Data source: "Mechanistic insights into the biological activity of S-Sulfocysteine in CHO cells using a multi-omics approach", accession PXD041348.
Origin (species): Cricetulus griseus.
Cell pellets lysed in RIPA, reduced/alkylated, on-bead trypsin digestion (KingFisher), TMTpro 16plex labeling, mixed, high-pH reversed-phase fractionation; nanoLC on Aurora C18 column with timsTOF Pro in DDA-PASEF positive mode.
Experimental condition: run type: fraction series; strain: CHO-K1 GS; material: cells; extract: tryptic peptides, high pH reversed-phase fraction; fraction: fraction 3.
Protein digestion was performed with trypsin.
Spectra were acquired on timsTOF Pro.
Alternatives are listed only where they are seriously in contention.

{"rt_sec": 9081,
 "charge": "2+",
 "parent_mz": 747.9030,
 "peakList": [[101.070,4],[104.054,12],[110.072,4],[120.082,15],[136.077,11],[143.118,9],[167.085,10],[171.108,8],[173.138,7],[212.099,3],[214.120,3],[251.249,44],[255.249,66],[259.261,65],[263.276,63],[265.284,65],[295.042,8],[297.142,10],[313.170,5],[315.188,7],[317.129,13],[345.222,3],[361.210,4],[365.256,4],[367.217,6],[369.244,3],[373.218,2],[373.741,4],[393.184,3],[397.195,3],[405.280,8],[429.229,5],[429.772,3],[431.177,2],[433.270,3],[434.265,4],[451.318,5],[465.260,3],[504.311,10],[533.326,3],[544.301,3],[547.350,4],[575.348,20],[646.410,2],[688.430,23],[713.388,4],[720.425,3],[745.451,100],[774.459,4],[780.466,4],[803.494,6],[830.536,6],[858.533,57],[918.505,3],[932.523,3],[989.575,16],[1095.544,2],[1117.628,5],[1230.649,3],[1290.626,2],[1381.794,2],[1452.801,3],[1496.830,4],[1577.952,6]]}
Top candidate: [+304.2071]-QAALGIMQMVE
Match confidence: confident, 99%
Next best: none found
Modifications: a TMTpro tag on the N-terminus; Theoretical neutral mass: 1493.7907 Da; Bonds covered: 8 of 10; Observed mass: 1493.791 Da; Residues whose order the peaks leave open: M9-E11
Fragment assignments:
ion	m/z
b1 +[+304.2071]-Q	433.270
b2 +A	504.311
b3 +A	575.348
b4 +L	688.430
b5 +G	745.451
b6 +I	858.533
b7 +M	989.575
b8 +Q	1117.628
b9-H2O	1230.649
a1	405.280
a3	547.350
a6	830.536
Imm-Q	101.070
Imm-M	104.054